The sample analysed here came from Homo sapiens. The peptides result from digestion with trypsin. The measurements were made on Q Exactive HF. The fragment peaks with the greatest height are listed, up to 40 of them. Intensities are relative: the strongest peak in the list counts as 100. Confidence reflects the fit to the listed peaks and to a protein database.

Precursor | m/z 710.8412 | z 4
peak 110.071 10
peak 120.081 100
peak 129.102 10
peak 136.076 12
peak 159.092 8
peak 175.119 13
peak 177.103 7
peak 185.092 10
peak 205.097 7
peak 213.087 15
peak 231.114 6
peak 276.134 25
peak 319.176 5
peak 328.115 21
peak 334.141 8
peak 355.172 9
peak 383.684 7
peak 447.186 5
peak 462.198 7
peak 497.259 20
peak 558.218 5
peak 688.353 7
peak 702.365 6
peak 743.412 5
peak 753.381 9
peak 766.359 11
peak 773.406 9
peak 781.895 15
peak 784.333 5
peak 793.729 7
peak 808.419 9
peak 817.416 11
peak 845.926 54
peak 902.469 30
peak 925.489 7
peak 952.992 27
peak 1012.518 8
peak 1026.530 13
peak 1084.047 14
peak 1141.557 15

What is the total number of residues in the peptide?
A total of 27 residues.

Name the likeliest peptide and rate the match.
1. AGFADPDDFTLGAGPRFPELGPDGHQR, probability 0.99

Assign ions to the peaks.
  110.071 H immonium
  120.081 F immonium
  175.119 y1
  177.103 int GF-CO
  185.092 int DP-CO
  205.097 int GF
  213.087 int DP
  276.134 b3
  328.115 int DPD
  334.141 int FAD
  355.172 y6++
  383.684 y7++
  462.198 b5
  497.259 y4
  753.381 y13++
  766.359 y7
  781.895 y14++
  793.729 y22+++
  817.416 y15++
  845.926 y16++
  902.469 y17++
  952.992 y18++
  1026.530 y19++
  1084.047 y20++
  1141.557 y21++

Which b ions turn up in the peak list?
b3 and b5.